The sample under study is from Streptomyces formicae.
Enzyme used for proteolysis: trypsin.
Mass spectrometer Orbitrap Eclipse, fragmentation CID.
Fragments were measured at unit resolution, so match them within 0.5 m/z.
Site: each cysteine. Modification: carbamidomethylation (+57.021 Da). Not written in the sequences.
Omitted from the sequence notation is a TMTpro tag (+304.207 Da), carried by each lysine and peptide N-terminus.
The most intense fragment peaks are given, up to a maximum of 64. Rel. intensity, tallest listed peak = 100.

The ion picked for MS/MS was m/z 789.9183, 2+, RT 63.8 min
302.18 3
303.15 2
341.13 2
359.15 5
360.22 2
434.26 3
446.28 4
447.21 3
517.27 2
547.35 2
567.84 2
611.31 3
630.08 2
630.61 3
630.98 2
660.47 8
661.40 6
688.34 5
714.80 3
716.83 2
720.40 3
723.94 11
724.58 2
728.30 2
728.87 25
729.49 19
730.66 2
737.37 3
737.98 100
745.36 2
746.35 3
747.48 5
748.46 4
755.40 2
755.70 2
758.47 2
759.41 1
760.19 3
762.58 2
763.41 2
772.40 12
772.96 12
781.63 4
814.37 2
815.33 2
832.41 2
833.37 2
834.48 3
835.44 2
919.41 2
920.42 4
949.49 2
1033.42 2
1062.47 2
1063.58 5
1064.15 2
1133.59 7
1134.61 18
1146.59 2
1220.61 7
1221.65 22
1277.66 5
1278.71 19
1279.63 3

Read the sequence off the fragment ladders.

The 2+ precursor at m/z 789.9183 corresponds to a neutral mass of 1577.822 Da.

Beginning at water plus a proton (19.018), read the y ions from the C-terminus:
y? 302.18: +283.16 = a mass that would fit P + W
y? 359.15: +56.97 = G
y? 446.28: +87.13 = S
y? 517.27: +70.99 = A
y? 688.34: +171.07 = a mass that would fit G + N
y? 745.36: +57.02 = G
y? 919.41: +174.05 = a gap consistent with S + S
The gap from the last y ion to the whole peptide (MH+) is 659.42, which corresponds to an unassigned stretch

b ions, from the N-terminus, starting at a proton (1.007):
b1 434.26: +433.25 = E with the terminal +304.21
b2 547.35: +113.09 = L/I
b3 660.47: +113.12 = L/I
b4 747.48: +87.01 = S
b5 834.48: +87.00 = S
b? 1062.47: +227.99 = a mass that would fit D + L/I, or E + V, or M + P, or N + N
b? 1133.59: +71.12 = A
b? 1220.61: +87.02 = S
b? 1277.66: +57.05 = G
Subtract the last b ion from the whole peptide (MH+, less water): 283.16 = a mass that would fit P + W

What the steps support is ELLSSG{171.07}ASG{283.16}; they leave the rest open. L stands for leucine or isoleucine, which have the same mass.

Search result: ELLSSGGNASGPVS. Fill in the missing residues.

GN weighs 171.064, for the gap of 171.07.
PVS weighs 283.153, for the gap of 283.16.
The whole peptide comes to 1577.822 Da, against 1577.822 measured.

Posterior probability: 99%
Identified fragments: 302.18 -> y3 +PVS | 359.15 -> y4 +G | 446.28 -> y5 +S | 517.27 -> y6 +A | 688.34 -> y8 +GN | 745.36 -> y9 +G | 919.41 -> y11 +SS | 434.26 -> b1 +E | 547.35 -> b2 +L | 660.47 -> b3 +L | 747.48 -> b4 +S | 834.48 -> b5 +S | 1062.47 -> b8 +GGN | 1133.59 -> b9 +A | 1220.61 -> b10 +S | 1277.66 -> b11 +G | 341.13 -> y4-H2O | 728.30 -> y9-NH3 | 729.49 -> b4-H2O | 730.66 -> b4-H2O isotope